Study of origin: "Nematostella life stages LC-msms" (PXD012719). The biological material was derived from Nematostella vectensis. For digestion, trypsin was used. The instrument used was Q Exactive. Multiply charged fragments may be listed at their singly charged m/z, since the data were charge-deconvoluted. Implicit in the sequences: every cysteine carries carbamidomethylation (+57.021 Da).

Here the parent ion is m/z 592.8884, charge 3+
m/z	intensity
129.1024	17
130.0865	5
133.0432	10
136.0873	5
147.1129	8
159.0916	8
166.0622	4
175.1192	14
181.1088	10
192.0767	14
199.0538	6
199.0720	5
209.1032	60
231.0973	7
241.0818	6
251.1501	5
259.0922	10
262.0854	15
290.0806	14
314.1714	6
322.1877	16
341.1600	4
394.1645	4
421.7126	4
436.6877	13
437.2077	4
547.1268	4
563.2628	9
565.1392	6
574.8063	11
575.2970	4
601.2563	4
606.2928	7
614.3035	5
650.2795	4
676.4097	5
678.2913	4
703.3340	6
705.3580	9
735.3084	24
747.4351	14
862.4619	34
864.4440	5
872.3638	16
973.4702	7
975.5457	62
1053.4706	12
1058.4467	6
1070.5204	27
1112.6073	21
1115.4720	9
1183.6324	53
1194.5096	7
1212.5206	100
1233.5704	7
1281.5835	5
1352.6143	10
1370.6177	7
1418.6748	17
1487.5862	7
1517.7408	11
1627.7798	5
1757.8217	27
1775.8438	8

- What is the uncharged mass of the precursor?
  By the relation M = (m/z − 1.00728) × 3, M is 1775.643 Da.

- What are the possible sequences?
  CECDPGWHGDLCDR (99%)

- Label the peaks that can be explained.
  1212.5206  y10
735.3084  y6
872.3638  y7
262.0854  a2
290.0806  b2
175.1192  y1
436.6877  y7^2
133.0432  a1
563.2628  y4
1115.4720  y9
159.0916  immonium W
1194.5096  y10-H2O
1487.5862  y12
1058.4467  y8
565.1392  b4
341.1600  int. PGW
678.2913  y5
547.1268  b4-H2O

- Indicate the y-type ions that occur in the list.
  y1, y4, y5, y6, y7, y8, y9, y10 and y12.

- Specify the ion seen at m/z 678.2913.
  Ion y5 is the peak at m/z 678.2913: the last 5 residues (DLCDR), charge 1+.

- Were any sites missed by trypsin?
  Count: 0.